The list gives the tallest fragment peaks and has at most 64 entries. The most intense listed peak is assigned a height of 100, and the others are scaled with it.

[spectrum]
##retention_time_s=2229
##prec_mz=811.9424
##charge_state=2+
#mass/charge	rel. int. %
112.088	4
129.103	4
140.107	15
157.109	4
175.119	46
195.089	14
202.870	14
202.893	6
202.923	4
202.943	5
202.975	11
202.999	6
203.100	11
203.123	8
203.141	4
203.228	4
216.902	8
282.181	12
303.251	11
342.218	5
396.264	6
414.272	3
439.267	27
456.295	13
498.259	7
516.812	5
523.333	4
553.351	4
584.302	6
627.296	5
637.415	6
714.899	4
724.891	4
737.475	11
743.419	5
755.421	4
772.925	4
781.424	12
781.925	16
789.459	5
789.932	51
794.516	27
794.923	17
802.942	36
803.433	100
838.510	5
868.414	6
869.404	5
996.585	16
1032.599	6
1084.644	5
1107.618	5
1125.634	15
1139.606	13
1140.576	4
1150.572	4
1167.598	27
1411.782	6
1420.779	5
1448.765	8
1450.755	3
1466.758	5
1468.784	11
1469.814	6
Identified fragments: 175.119 y1 +R, 456.295 y3 +PK(+56.03), 737.475 y5 +PK(+56.03), 838.510 y6 +T, 996.585 y8 +GT, 1125.634 y9 +E, 714.899 y11++ +FR, 743.419 y12++ +G, 195.089 b2 +HG, 498.259 b4 +FR, 627.296 b5 +E, 1167.598 b10, 584.302 b10++, 1448.765 b12 +PK(+56.03), 724.891 b12++, 157.109 y1-H2O, 342.218 y2-NH3, 439.267 y3-NH3, 1107.618 y9-H2O, 1411.782 y11-NH3, 1468.784 y12-NH3, 868.414 b8-H2O, 869.404 b8-NH3, 1150.572 b10-NH3, 1139.606 a10, 1420.779 a12, 802.942 precursor-H2O++, 803.433 precursor-NH3++, 282.181 internal-PK(+56.03), 112.088 imm(R-NH3)
Sequence: HGFREGTTPK(+56.03)PK(+56.03)R, probability 0.90
Modified residues: propionylation on K10 and propionylation on K12; Calculated monoisotopic mass: 1621.8689 Da; Explained intensity: 59%; Bonds covered: 8 of 12; Residues whose order the peaks leave open: F3-R4, G6-T7, P9-K10, P11-K12

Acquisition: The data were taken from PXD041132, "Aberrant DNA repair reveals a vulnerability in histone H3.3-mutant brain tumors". The sample was taken from Homo sapiens. Experimental condition: strain: U2OS; material: cells (histone gel bands from total extract). Enzyme: trypsin. The instrument was Q Exactive HF, and the fragmentation method was HCD.